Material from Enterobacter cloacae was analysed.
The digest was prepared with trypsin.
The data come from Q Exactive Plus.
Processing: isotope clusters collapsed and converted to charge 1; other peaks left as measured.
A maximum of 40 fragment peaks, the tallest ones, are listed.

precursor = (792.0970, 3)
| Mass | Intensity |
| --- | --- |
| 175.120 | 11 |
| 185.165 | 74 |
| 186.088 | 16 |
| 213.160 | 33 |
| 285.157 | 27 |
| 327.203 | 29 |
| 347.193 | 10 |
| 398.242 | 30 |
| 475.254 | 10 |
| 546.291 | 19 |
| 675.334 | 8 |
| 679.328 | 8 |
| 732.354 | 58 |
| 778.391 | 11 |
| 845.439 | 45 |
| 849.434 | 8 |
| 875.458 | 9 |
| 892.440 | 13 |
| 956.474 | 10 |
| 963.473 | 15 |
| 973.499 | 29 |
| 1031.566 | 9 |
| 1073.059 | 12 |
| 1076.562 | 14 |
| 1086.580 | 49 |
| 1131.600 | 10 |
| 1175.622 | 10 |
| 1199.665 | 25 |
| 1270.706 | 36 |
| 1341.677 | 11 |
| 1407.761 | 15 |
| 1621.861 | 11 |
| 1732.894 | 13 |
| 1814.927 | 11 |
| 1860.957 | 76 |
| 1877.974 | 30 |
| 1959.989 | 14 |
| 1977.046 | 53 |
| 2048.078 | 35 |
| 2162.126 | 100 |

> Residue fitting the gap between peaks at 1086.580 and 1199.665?
Taking the difference yields 113.085, in agreement with leucine or isoleucine (L/I), residue mass 113.084.

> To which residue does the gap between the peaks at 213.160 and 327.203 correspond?
Here the gap is 114.043, a match for asparagine (N) with its residue mass of 114.043.

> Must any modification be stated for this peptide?
No, none.

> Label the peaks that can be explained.
a(2)+ at 185.165; internal NA at 186.088; b(2)+ at 213.160; internal VNA at 285.157; b(3)+ at 327.203; y(3)+ at 347.193; b(4)+ at 398.242; y(4)+ at 475.254; y(5)+ at 546.291; y(6)+ at 675.334; y(7)+ at 732.354; y(8)+ at 845.439; y(16)++ at 875.458; y(9)-NH3+ at 956.474; y(9)+ at 973.499; y(20)-NH3++ at 1073.059; y(10)+ at 1086.580; b(11)+ at 1175.622; y(11)+ at 1199.665; y(12)+ at 1270.706; y(13)+ at 1407.761; y(15)+ at 1621.861; y(16)-NH3+ at 1732.894; y(17)-NH3+ at 1860.957; y(17)+ at 1877.974; y(18)+ at 1977.046; y(19)+ at 2048.078; y(20)+ at 2162.126

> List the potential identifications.
  LVNAVQQDVHAILQLGEAQAEK [99%]

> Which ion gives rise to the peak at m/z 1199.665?
The ion y(11)+ accounts for m/z 1199.665: the last 11 residues (ILQLGEAQAEK), charge 1+.

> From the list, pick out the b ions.
b2, b3, b4 and b11.